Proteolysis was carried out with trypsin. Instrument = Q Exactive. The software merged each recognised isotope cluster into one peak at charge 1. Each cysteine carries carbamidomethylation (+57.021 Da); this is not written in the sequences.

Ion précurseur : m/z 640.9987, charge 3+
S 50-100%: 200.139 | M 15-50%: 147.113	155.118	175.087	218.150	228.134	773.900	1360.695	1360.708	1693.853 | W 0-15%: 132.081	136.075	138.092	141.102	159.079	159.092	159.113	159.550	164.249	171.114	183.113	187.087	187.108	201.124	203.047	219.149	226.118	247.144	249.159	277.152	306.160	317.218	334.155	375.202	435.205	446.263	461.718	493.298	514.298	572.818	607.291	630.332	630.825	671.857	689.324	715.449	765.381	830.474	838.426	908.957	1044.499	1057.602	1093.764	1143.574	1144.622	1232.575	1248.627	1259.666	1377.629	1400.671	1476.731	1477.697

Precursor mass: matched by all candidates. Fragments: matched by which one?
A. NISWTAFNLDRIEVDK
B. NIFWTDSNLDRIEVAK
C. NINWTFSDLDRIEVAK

Chosen: B (NIFWTDSNLDRIEVAK).

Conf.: near certain
Ions assigned:
ion	m/z
y1	147.11
y2	218.15
y3	317.22
y3^2	159.11
y4	446.26
y6	715.45
y7	830.47
y9	1057.60
y10	1144.62
y10^2	572.82
y11	1259.67
y11^2	630.33
y12	1360.71
y13^2	773.90
y14	1693.85
b2	228.13
b3	375.20
y2-NH3	201.12
y12-H2O^2	671.86
y13-NH3^2	765.38
y14-H2O^2	838.43
a2	200.14
internal VA	171.11
internal FW-CO	306.16
internal FW	334.16
internal FWT	435.21
imm. W	159.09